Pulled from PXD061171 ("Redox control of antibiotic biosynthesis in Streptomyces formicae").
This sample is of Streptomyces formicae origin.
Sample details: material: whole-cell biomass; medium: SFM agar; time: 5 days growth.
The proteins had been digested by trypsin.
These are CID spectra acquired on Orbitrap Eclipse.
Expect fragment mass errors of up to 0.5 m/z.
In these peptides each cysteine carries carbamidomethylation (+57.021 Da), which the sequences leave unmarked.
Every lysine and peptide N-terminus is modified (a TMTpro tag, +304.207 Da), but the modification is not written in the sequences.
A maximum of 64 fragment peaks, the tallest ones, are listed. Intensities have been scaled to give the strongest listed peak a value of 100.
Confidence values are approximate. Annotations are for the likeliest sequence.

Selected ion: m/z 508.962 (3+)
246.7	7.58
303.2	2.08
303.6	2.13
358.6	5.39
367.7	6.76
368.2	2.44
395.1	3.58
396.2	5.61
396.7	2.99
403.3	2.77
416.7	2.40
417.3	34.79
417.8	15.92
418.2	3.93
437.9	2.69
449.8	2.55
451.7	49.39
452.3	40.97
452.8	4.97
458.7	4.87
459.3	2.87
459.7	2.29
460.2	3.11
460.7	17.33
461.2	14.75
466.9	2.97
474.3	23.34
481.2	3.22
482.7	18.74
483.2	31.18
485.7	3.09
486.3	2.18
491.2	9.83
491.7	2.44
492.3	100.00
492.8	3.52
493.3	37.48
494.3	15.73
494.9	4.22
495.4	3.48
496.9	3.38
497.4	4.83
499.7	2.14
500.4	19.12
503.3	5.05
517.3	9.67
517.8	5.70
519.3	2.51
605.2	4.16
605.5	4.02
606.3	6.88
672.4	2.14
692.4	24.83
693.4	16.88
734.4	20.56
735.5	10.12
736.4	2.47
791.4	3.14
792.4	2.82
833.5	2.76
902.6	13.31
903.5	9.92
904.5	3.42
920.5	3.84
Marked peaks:
y5++ 303.2
y3+ 395.1
y7++ 396.2
b5++ 417.3
b6++ 461.2
y4-H2O+ 474.3
a2+ 491.2
y4+ 492.3
b7++ 517.3
b2+ 519.3
y5+ 605.2
b3+ 606.3
b10++ 672.4
y6+ 692.4
b4+ 734.4
b4+ iso1 735.5
y7+ 791.4
b5+ 833.5
b6-H2O+ or y8-NH3+ 902.6
b6+ 920.5
Best match: LTSQVSLPGRY (confident, 99%)
PTMs: only the fixed ones
Elemental formula: C62[13C]7H114N16[15N]2O20
Monoisotopic mass: 1523.8632 Da
Matched intensity: 43%
Bond coverage: 8 of 10
Precursor neutral mass: 1523.864 Da
Peptide ends: one end was not made by the enzyme
Stretches of unproven order: L1-T2, G9-R10